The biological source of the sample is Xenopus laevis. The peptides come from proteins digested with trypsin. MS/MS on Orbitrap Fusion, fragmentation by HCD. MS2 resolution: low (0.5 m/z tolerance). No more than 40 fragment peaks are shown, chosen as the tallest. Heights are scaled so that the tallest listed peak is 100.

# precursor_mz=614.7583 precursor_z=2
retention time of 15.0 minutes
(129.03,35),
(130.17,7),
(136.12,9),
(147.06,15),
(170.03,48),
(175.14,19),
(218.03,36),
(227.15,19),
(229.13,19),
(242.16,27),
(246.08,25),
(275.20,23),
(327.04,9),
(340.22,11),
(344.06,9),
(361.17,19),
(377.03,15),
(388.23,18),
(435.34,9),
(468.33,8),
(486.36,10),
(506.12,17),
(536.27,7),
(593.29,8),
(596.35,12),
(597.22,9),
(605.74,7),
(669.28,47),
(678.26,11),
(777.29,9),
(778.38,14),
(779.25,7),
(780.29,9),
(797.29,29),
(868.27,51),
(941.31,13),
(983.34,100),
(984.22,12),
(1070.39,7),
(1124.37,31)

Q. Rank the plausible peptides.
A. NMDAQYEMAR (high)

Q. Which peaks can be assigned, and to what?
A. 136.12 = imm Y, 175.14 = y1, 218.03 = a2, 229.13 = y2-NH3 or b2-NH3, 246.08 = y2 or b2, 344.06 = b3-NH3, 361.17 = b3, 377.03 = y3, 506.12 = y4, 605.74 = precursor-H2O++, 669.28 = y5, 780.29 = y6-NH3, 797.29 = y6, 868.27 = y7, 983.34 = y8, 984.22 = y8 M+1

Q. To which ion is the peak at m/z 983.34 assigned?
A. The identity of the m/z 983.34 peak is y8: the last 8 residues (DAQYEMAR), charge 1+.

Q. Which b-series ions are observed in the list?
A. b3.

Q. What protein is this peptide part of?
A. Arginine/serine-rich coiled-coil protein 2 (rsrc2, Q7ZYR8), residues 318 to 327; the same sequence is also encoded elsewhere (other genes: 2).